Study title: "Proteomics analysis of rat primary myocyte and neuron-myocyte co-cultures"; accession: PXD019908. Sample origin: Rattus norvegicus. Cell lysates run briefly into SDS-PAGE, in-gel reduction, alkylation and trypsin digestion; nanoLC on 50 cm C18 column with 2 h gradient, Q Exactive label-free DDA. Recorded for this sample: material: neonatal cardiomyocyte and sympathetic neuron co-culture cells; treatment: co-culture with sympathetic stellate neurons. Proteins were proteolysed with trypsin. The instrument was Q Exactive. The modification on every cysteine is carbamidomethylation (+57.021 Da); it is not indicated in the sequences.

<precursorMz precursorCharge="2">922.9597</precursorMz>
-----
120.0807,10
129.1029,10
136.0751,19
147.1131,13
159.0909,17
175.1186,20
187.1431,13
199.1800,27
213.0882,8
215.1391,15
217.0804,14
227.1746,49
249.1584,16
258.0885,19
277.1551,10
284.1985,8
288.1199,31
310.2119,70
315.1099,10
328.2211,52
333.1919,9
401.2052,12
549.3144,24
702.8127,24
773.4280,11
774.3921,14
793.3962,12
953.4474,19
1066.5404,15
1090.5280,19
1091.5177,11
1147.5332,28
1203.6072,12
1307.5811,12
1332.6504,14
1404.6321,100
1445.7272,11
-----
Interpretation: LLTLPCGPAEEDFVQR (confidence 0.99)
Elemental formula: C81H129N21O26S
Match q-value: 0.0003
Protein: Small ribosomal subunit protein uS9m (Mrps9, A6INQ7)
Location: 222-237
Observed mass: 1843.905 Da
Residues the ladder does not order: P8-E10, E11-D12, F13-Q15
Fragment ions: y12 (1404.6321) | b3-H2O (310.2119) | b3 (328.2211) | b2 (227.1746) | y10 (1147.5332) | a2 (199.1800) | y12 2+ (702.8127) | y4 (549.3144) | y1 (175.1186) | internal PC (258.0885) | y9 (1090.5280) | internal LT (215.1391) | internal LT-CO (187.1431) | y11 (1307.5811) | y6 (793.3962) | imm(F) (120.0807) | internal PCG (315.1099)